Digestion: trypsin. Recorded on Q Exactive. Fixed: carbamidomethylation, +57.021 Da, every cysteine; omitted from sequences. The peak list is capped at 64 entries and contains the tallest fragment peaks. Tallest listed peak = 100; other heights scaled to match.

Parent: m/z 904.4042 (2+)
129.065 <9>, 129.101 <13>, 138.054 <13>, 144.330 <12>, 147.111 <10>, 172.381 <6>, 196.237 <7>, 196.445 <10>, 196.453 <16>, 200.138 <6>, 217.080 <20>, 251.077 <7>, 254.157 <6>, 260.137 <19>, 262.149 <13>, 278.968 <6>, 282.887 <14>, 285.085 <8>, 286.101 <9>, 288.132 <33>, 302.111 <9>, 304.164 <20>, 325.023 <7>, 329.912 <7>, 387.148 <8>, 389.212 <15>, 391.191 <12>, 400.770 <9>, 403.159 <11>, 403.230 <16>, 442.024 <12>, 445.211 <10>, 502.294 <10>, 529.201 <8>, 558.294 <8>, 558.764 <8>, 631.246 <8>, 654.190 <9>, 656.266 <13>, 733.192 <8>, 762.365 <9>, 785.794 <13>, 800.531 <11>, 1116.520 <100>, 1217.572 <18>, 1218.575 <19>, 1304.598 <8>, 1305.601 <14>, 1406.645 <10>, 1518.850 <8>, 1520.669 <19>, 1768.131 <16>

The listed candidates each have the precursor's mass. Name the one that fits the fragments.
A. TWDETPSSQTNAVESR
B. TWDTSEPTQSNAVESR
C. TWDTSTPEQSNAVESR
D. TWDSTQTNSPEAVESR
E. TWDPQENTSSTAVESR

C, TWDTSTPEQSNAVESR.

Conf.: firm
Peak assignments: {"262.15": "y2", "391.19": "y3", "762.37": "y7", "1116.52": "y10", "558.76": "y10^2", "1217.57": "y11", "1304.60": "y12", "1520.67": "y14", "288.13": "b2", "403.16": "b3", "260.14": "a2", "1218.58": "y11 M+1"}